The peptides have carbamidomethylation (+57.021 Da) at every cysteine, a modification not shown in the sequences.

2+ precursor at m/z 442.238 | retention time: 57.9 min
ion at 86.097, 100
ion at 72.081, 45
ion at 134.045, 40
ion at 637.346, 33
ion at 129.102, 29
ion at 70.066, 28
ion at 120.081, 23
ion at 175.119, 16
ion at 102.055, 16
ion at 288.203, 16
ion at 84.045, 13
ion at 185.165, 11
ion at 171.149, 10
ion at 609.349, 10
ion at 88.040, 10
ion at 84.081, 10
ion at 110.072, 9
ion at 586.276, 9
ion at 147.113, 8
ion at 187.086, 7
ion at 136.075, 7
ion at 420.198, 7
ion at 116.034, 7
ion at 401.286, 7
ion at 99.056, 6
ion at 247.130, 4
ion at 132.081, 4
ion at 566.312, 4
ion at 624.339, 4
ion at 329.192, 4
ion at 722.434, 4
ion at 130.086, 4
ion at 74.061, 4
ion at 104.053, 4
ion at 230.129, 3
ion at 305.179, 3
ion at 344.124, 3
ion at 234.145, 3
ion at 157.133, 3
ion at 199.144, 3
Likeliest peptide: YRVFALD
Confidence: 80%
Competing matches: another sequence or form - 20%
Observed mass: 882.461 Da
Fragment matches:
ion at 86.097, 100 immonium L/I
ion at 72.081, 45 immonium V
ion at 134.045, 40 y1
ion at 637.346, 33 b5
ion at 129.102, 29 unassigned
ion at 70.066, 28 unassigned
ion at 120.081, 23 immonium F
ion at 175.119, 16 unassigned
ion at 102.055, 16 unassigned
ion at 288.203, 16 unassigned
ion at 84.045, 13 unassigned
ion at 185.165, 11 unassigned
ion at 171.149, 10 unassigned
ion at 609.349, 10 a5
ion at 88.040, 10 immonium D
ion at 84.081, 10 unassigned
ion at 110.072, 9 unassigned
ion at 586.276, 9 unassigned
ion at 147.113, 8 unassigned
ion at 187.086, 7 unassigned
ion at 136.075, 7 immonium Y
ion at 420.198, 7 unassigned
ion at 116.034, 7 y1-H2O
ion at 401.286, 7 unassigned
ion at 99.056, 6 unassigned
ion at 247.130, 4 y2
ion at 132.081, 4 unassigned
ion at 566.312, 4 b4
ion at 624.339, 4 unassigned
ion at 329.192, 4 unassigned
ion at 722.434, 4 unassigned
ion at 130.086, 4 unassigned
ion at 74.061, 4 unassigned
ion at 104.053, 4 unassigned
ion at 230.129, 3 unassigned
ion at 305.179, 3 unassigned
ion at 344.124, 3 unassigned
ion at 234.145, 3 unassigned
ion at 157.133, 3 unassigned
ion at 199.144, 3 unassigned

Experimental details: Sampled organism(s): Homo sapiens. The sample: material: depleted plasma; treatment: adalimumab; clinical group: axial spondyloarthritis, non-responder. The digesting enzyme was trypsin. Recorded on Q Exactive HF.